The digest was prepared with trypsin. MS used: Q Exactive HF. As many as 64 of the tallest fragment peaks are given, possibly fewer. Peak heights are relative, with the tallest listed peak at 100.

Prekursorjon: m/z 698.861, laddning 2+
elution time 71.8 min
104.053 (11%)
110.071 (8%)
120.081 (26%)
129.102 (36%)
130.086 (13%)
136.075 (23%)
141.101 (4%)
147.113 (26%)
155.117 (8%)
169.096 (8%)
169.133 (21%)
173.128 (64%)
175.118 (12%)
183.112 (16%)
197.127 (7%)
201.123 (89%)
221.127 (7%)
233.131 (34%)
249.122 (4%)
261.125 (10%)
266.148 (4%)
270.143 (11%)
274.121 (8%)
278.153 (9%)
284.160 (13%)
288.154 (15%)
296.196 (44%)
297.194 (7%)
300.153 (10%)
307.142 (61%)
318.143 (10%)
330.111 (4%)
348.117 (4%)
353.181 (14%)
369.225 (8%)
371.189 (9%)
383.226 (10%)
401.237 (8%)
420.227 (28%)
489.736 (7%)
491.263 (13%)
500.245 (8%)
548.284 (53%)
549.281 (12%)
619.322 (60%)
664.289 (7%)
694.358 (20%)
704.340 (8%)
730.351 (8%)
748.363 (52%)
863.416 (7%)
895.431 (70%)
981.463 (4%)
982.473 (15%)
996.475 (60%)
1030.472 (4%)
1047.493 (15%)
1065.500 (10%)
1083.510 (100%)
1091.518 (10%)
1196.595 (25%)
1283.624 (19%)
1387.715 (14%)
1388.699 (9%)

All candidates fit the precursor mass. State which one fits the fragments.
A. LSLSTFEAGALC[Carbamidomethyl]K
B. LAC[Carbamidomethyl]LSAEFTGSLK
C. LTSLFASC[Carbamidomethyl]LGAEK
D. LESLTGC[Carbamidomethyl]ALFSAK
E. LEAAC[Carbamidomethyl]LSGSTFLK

Answer: A

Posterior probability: 99%
Fragment ions:
1083.510 → y10
201.123 → b2
895.431 → y8
173.128 → a2
307.142 → y2
619.322 → y6
996.475 → y9
548.284 → y5
748.363 → y7
296.196 → b3-H2O
129.102 → y1-H2O
420.227 → y3
120.081 → imm. F
147.113 → y1
1196.595 → y11
1283.624 → y12
183.112 → b2-H2O
288.154 → int(SLS)
491.263 → y4
130.086 → y1-NH3
270.143 → int(SLS-H2O)
383.226 → b4-H2O
1065.500 → y10-H2O
730.351 → y7-H2O
274.121 → int(LC[Carbamidomethyl])
401.237 → b4
221.127 → int(TF-CO)
489.736 → y9-H2O²⁺
249.122 → int(TF)